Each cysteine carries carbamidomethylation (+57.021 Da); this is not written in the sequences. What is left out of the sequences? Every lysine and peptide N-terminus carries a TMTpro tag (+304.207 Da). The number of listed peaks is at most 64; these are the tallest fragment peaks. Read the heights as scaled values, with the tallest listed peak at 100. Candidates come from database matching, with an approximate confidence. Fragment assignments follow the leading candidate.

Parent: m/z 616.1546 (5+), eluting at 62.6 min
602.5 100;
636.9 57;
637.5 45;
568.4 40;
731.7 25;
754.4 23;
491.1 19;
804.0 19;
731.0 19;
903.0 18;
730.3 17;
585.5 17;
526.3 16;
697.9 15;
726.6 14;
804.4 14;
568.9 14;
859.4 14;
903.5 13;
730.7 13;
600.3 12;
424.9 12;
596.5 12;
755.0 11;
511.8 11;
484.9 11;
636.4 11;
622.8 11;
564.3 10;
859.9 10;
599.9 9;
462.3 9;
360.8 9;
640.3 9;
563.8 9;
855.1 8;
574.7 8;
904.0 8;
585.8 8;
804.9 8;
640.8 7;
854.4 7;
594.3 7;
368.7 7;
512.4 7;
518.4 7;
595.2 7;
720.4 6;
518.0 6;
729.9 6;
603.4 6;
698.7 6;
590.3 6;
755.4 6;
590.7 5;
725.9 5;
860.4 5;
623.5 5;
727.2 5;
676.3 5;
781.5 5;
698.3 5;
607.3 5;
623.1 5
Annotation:
  697.9 y9++
  754.4 y10++ +I
  804.0 y11++ +V
  854.4 y12++ +T
  903.0 y13++ +P
  602.5 y13+++
  462.3 b3++ +KGE
  511.8 b4++ +V
  568.4 b5++ +I
  636.9 b6++ +H
First choice: KGEVIHPTVIDVEAEDKER
Conf.: firm, 99%
Lower-ranked matches: nothing close
Modified residues: only the fixed ones
Precursor mass error: -0.6 ppm
Backbone bonds with an ion: 8 of 18
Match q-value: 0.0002
Taxon: Streptomyces formicae
Observed mass: 3075.737 Da
Residues the ladder does not order: K1-E3, D11-R19

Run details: The sample was obtained from Streptomyces formicae. Conditions of this sample: material: whole-cell biomass; medium: SFM agar; time: 5 days growth. Peptides were generated by digestion with trypsin. Instrument: Orbitrap Eclipse; fragmentation: CID. Expect fragment mass errors of up to 0.5 m/z.